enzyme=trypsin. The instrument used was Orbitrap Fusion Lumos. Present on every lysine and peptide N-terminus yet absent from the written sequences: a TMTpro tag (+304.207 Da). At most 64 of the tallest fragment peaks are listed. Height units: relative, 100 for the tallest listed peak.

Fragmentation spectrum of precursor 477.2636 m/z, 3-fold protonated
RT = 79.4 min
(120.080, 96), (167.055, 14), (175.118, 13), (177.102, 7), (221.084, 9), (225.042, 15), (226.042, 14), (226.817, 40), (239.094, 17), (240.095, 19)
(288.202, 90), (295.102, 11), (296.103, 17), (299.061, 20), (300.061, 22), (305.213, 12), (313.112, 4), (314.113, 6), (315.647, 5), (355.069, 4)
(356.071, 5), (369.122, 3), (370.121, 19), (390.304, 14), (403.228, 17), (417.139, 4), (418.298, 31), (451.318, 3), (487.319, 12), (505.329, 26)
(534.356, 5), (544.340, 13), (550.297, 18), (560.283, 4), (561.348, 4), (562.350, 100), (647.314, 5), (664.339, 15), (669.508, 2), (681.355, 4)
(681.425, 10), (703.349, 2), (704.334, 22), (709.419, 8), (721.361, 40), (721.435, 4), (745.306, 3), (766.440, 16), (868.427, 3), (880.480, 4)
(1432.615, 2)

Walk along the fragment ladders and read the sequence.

A neutral mass of 1428.769 Da follows from the precursor at m/z 477.2636 with charge 3+.

The y-ion series, read from the C-terminus, with a start of 19.018 (water plus a proton):
y1 175.118: +156.100 = R
y2 288.202: +113.084 = L/I
y3 403.228: +115.026 = D
y4 550.297: +147.069 = F
y5 664.339: +114.042 = N
y6 721.361: +57.022 = G
y7 868.427: +147.066 = F
Last y ion to whole peptide (MH+): 561.35 = possibly R + T, after taking off the terminal +304.21 (order not shown)

The b ions, taken from the N-terminus, build up from a proton (1.007):
b1 418.298: +417.291 = L/I with the terminal +304.21
b2 505.329: +87.031 = S
b3 562.350: +57.021 = G
b4 709.419: +147.069 = F
b5 766.440: +57.021 = G
b6 880.480: +114.040 = N

So the match is LSGFGNFDLR, and its mass works out to 1428.769 Da. These steps cannot tell L from I.

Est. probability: 99%
Peak annotations:
m/z 120.080: imm(F)
m/z 175.118: y1
m/z 288.202: y2
m/z 305.213: tag ion
m/z 390.304: a1
m/z 403.228: y3
m/z 418.298: b1
m/z 487.319: b2-H2O
m/z 505.329: b2
m/z 534.356: a3
m/z 544.340: b3-H2O
m/z 550.297: y4
m/z 562.350: b3
m/z 647.314: y5-NH3
m/z 664.339: y5
m/z 681.425: a4
m/z 703.349: y6-H2O
m/z 704.334: y6-NH3
m/z 709.419: b4
m/z 721.361: y6
m/z 766.440: b5
m/z 868.427: y7
m/z 880.480: b6